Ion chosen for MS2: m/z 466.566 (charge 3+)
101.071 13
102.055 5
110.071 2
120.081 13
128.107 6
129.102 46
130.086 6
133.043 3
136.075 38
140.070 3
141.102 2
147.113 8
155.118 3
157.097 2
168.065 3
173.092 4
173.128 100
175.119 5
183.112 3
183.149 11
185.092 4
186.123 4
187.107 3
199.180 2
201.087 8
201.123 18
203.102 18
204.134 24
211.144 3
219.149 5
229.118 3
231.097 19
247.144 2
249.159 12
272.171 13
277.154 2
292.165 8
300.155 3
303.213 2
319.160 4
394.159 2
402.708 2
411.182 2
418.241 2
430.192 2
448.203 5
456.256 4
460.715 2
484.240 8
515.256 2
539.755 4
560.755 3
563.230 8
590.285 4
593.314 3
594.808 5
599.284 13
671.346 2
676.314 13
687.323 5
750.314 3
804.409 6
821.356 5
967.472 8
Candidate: TVTEYKIDEDGK [99%]
Chemical formula: C60H96N14O24; Theoretical neutral mass: 1396.6722 Da; Measured neutral mass: 1396.676 Da
Fragment ions: 173.128 = a2; 129.102 = y1-H2O; 136.075 = Imm-Y; 204.134 = y2; 231.097 = TE internal; 203.102 = TE-CO internal; 201.123 = b2; 599.284 = y10^2; 676.314 = y6; 147.113 = y1; 292.165 = YK internal; 563.230 = y5; 967.472 = y8; 484.240 = y8^2; 804.409 = y7; 130.086 = y1-NH3; 102.055 = Imm-E; 448.203 = y4; 319.160 = y3; 186.123 = y2-H2O; 539.755 = y9-H2O^2; 183.112 = b2-H2O; 187.107 = y2-NH3; 229.118 = ID internal; 394.159 = TEY internal; 430.192 = y4-H2O; 402.708 = y7^2

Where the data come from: The sample was sourced from Homo sapiens. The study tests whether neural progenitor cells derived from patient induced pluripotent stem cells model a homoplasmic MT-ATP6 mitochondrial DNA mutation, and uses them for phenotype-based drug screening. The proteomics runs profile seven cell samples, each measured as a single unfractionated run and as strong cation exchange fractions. The sample: method: strong cation exchange fractionation; extract: strong cation exchange peptide fraction; fraction: SCX fraction 4. Digest: trypsin. Precursors were fragmented using HCD.